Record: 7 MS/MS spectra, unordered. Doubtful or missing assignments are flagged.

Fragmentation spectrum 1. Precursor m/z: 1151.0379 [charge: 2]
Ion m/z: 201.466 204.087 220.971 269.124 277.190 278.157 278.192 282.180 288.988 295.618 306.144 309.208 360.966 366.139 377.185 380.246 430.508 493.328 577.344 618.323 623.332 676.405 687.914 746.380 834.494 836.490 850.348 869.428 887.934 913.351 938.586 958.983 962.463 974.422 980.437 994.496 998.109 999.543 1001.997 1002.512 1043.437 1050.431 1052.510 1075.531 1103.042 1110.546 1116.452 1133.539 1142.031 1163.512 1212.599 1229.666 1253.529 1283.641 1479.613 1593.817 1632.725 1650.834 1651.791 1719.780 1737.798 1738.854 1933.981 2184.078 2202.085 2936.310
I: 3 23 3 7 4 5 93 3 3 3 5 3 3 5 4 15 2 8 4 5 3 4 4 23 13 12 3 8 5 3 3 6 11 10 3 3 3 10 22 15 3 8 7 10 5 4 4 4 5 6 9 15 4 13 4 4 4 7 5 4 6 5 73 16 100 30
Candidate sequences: unidentified

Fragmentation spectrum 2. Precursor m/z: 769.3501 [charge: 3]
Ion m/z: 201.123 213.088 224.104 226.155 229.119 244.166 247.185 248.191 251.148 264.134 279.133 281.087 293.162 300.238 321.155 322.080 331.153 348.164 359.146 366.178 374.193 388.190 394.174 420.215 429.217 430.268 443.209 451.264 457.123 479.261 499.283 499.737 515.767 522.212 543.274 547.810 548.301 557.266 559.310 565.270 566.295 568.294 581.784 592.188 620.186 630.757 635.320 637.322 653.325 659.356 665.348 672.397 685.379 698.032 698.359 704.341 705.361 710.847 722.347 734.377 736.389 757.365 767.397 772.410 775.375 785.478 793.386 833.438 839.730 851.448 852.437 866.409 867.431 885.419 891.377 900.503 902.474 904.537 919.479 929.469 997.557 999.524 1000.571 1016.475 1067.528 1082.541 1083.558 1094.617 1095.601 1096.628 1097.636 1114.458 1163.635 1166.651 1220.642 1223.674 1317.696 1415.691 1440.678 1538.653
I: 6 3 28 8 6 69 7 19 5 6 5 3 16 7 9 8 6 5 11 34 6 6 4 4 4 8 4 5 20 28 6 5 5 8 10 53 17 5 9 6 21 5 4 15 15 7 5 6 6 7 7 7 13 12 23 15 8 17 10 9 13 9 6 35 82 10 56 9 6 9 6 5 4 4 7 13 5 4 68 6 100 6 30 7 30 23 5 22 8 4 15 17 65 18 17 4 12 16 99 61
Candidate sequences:
1. IDHLSSS(+79.97)APGS(+79.97)PPDLLESVPK 0.90
2. IDHLSS(+79.97)SAPGS(+79.97)PPDLLESVPK 0.05
The doubt is over which residue is modified.
Monoisotopic mass: 2305.0280 Da | Taxon: Homo sapiens | Order taken from the database: I1-D2, S7-A8, P9-S11, S18-V19, P20-K21
Fragment matches (best match): 201.12 (a2), 226.16 (y2-H2O), 229.12 (b2), 244.17 (y2), 322.08 (internal-PGS(+79.97)), 348.16 (b3-H2O), 366.18 (b3), 430.27 (y4), 479.26 (b4), 499.28 (y9++), 547.81 (y10++), 559.31 (y5), 566.30 (b5), 635.32 (b6-H2O), 653.33 (b6), 659.36 (y13-H3PO4++), 665.35 (internal-PPDLLE), 672.40 (y6), 722.35 (b7-H3PO4), 785.48 (y7), 793.39 (b8-H3PO4), 891.38 (b8), 900.50 (y8), 997.56 (y9), 1094.62 (y10), 1114.46 (b11-H3PO4), 1163.64 (y11-H3PO4), 1220.64 (y12-H3PO4), 1317.70 (y13-H3PO4), 1415.69 (y13)

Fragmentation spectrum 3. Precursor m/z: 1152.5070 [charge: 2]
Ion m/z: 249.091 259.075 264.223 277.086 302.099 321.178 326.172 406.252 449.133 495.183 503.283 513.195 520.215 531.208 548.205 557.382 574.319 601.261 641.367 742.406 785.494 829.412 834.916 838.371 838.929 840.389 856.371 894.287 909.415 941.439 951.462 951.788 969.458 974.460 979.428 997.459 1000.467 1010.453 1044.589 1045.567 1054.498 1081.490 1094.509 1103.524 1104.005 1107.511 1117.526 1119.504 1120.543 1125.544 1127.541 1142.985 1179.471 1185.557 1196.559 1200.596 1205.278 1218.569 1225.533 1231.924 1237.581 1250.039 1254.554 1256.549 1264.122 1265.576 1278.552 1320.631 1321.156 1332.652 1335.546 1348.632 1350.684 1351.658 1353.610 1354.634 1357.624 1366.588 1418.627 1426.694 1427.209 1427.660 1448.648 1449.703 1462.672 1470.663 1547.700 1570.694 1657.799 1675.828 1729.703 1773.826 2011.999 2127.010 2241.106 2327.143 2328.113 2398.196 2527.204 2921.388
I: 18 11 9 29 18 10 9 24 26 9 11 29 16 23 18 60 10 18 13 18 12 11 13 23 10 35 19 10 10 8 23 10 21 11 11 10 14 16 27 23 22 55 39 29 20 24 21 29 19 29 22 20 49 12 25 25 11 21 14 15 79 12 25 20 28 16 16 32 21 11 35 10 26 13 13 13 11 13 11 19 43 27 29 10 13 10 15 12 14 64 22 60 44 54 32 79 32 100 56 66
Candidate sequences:
1. AEGDGTPEVLGVATS(+79.97)PAAS(+79.97)LSSK 0.75
2. AEGDGTPEVLGVATS(+79.97)PAASLS(+79.97)SK 0.10
3. AEGDGTPEVLGVATS(+79.97)PAASLSS(+79.97)K 0.10
The doubt is over which residue is modified.
Taxon: Homo sapiens
Fragment matches (best match): 302.10 (internal-EGD), 321.18 (y3), 326.17 (internal-PEV), 503.28 (y5-H3PO4), 513.20 (b6-H2O), 520.22 (internal-PAAS(+79.97)L), 531.21 (b6), 574.32 (y6-H3PO4), 601.26 (y5), 742.41 (y8-H3PO4), 838.37 (b9-H2O), 840.39 (y8), 856.37 (b9), 909.42 (y9-H3PO4), 969.46 (b10), 1010.45 (y10-H3PO4), 1081.49 (y11-H3PO4), 1103.52 (precursor-H3PO4++), 1125.54 (b12), 1179.47 (y11), 1237.58 (y13-H3PO4), 1278.55 (y12), 1335.55 (y13), 1350.68 (y14-H3PO4), 1448.65 (y14), 1547.70 (y15), 1675.83 (y17-H3PO4), 1773.83 (y17)

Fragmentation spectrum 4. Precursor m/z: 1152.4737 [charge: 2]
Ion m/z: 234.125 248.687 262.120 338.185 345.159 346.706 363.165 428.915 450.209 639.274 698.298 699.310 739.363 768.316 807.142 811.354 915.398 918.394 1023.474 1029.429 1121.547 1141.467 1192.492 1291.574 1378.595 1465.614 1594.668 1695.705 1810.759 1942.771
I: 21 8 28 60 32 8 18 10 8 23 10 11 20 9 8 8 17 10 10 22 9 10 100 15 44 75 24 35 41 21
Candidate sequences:
1. NFTMDTESSVYNFEGEDYR 0.99
Monoisotopic mass: 2302.9325 Da | Taxon: Homo sapiens | Order taken from the database: N1-F2, G15-D17, Y18-R19
Fragment matches: 234.13 (a2), 262.12 (b2), 338.19 (y2), 345.16 (b3-H2O), 363.17 (b3), 639.27 (y5), 768.32 (y6), 915.40 (y7), 1029.43 (y8), 1192.49 (y9), 1291.57 (y10), 1378.60 (y11), 1465.61 (y12), 1594.67 (y13), 1695.71 (y14), 1810.76 (y15)

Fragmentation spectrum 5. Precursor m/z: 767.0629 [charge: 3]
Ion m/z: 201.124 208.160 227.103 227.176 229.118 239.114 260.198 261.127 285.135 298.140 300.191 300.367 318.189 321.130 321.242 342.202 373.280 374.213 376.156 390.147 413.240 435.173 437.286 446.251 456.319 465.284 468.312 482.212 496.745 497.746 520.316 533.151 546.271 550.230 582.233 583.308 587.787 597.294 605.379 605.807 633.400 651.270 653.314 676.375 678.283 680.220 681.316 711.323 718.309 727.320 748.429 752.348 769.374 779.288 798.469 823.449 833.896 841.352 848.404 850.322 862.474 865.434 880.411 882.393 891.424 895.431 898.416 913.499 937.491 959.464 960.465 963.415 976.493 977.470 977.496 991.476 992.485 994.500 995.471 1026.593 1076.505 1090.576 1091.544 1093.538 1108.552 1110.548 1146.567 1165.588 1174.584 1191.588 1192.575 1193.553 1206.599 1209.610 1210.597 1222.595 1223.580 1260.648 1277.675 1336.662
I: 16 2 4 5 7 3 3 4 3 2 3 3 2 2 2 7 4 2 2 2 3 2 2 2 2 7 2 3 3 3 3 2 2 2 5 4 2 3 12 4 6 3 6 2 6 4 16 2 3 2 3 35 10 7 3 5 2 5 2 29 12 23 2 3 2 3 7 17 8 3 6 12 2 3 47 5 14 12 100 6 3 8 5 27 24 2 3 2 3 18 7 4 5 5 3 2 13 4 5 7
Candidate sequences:
1. IITHPNFNGNTLDNDIM(+15.99)LIK 0.99
Monoisotopic mass: 2298.1678 Da | Taxon: Sus scrofa | Order taken from the database: T3-H4, P5-N6, I19-K20
Fragment matches: 227.18 (b2), 260.20 (y2), 373.28 (y3), 374.21 (internal-IM(+15.99)L), 376.16 (internal-DIM(+15.99)), 437.29 (a4), 456.32 (y4-CH4SO), 465.28 (b4), 520.32 (y4), 546.27 (b10-NH3++), 633.40 (y5), 676.38 (b6), 748.43 (y6), 798.47 (y7-CH4SO), 823.45 (b7), 833.90 (b15++), 862.47 (y7), 913.50 (y8-CH4SO), 937.49 (b8), 960.47 (y8-NH3), 976.49 (b9-H2O), 977.47 (y17-H2O++), 977.50 (y8), 994.50 (b9), 1090.58 (y9), 1091.54 (b10-NH3), 1093.54 (y19++), 1108.55 (b10), 1174.58 (y10-NH3), 1191.59 (b11-H2O), 1192.58 (b11-NH3), 1209.61 (b11)

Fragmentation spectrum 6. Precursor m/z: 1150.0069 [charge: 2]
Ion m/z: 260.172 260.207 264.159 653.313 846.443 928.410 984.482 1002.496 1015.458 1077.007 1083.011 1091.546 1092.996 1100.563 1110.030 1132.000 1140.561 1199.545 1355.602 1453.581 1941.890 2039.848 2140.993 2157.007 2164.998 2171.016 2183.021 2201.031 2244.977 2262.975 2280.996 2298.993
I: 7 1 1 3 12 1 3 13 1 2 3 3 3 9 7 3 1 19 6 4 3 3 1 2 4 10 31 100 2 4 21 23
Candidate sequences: no reliable match

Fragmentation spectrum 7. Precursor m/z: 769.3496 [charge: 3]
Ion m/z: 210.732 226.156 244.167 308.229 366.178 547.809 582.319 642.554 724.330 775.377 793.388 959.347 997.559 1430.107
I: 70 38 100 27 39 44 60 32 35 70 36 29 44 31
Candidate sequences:
1. IDHLSSS(+79.97)APGS(+79.97)PPDLLESVPK 0.45
2. IDHLS(+79.97)SSAPGS(+79.97)PPDLLESVPK 0.20
3. IDHLSS(+79.97)SAPGS(+79.97)PPDLLESVPK 0.20
The doubt is over which residue is modified.
Taxon: Homo sapiens
Fragment matches (best match): 226.16 (y2-H2O), 244.17 (y2), 366.18 (b3), 547.81 (y10++), 582.32 (y11-H3PO4++), 793.39 (b8-H3PO4), 997.56 (y9)

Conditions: Species: Homo sapiens. Enzyme used for proteolysis: trypsin. The instrument was Q Exactive HF-X. Note that fragments of known charge are reported as if singly charged.